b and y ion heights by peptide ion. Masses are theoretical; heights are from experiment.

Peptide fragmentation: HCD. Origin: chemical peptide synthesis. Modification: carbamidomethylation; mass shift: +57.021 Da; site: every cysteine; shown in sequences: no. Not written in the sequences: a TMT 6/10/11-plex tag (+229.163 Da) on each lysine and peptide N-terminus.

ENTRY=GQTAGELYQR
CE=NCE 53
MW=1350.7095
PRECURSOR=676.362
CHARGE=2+
175.119,100 [y1+]
287.192,55 [b1+]
303.178,15 [y2+]
383.198,1 [y6++]
415.250,54 [b2+]
466.241,8 [y3+]
516.298,54 [b3+]
579.325,12 [y4+]
587.335,40 [b4+]
644.357,63 [b5+]
765.389,3 [y6+]
773.399,45 [b6+]
836.426,3 [y7+]
886.483,2 [b7+]
$$$$

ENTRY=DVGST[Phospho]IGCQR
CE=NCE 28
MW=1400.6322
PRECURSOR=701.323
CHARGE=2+
175.119,40 [y1+]
303.178,6 [y2+]
345.197,37 [b1+]
444.266,19 [b2+]
463.208,11 [y3+]
501.287,9 [b3+]
520.230,50 [y4+]
588.319,10 [b4+]
633.314,100 [y5+]
769.333,16 [b5+]
1057.450,10 [y9+]
$$$$

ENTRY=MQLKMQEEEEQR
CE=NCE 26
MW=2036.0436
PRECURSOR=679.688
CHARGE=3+
175.119,14 [y1+]
303.178,62 [y2+]
361.211,7 [b1+]
432.220,10 [y3+]
480.309,10 [b4++]
489.269,3 [b2+]
545.829,10 [b5++]
561.263,7 [y4+]
609.859,14 [b6++]
690.305,7 [y5+]
718.356,3 [y9++]
738.901,28 [b8++]
774.898,7 [y10++]
803.423,34 [b9++]
819.348,3 [y6+]
838.927,10 [y11++]
867.944,100 [b10++]
931.973,21 [b11++]
947.406,3 [y7+]
1078.447,3 [y8+]
$$$$

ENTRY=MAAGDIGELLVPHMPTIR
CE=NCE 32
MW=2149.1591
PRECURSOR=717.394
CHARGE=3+
175.119,3 [y1+]
361.211,1 [b1+]
377.705,10 [y6++]
426.231,37 [y7++]
432.248,2 [b2+]
475.766,4 [y8++]
486.303,11 [y4+]
503.285,2 [b3+]
588.850,2 [y10++]
617.344,9 [y5+]
675.333,17 [b5+]
754.403,6 [y6+]
767.418,1 [b13++]
788.417,16 [b6+]
845.439,10 [b7+]
851.456,100 [y7+]
950.524,14 [y8+]
974.481,51 [b8+]
1063.608,9 [y9+]
1087.566,24 [b9+]
1176.692,2 [y10+]
1200.650,15 [b10+]
1299.718,10 [b11+]
1362.756,1 [y12+]
$$$$

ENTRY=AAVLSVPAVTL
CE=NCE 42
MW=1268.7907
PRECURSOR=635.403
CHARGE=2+
132.102,8 [y1+]
233.150,30 [y2+]
301.207,12 [b1+]
332.218,1 [y3+]
372.244,36 [b2+]
471.313,59 [b3+]
500.308,3 [y5+]
584.397,55 [b4+]
671.429,100 [b5+]
770.497,38 [b6+]
867.550,2 [b7+]
938.587,7 [b8+]
$$$$

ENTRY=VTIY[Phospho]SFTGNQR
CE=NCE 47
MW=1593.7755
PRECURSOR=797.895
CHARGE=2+
175.119,92 [y1+]
303.178,24 [y2+]
329.239,100 [b1+]
417.220,10 [y3+]
430.286,84 [b2+]
474.242,22 [y4+]
543.370,53 [b3+]
575.290,11 [y5+]
722.358,9 [y6+]
786.400,18 [b4+]
809.390,16 [y7+]
873.432,14 [b5+]
$$$$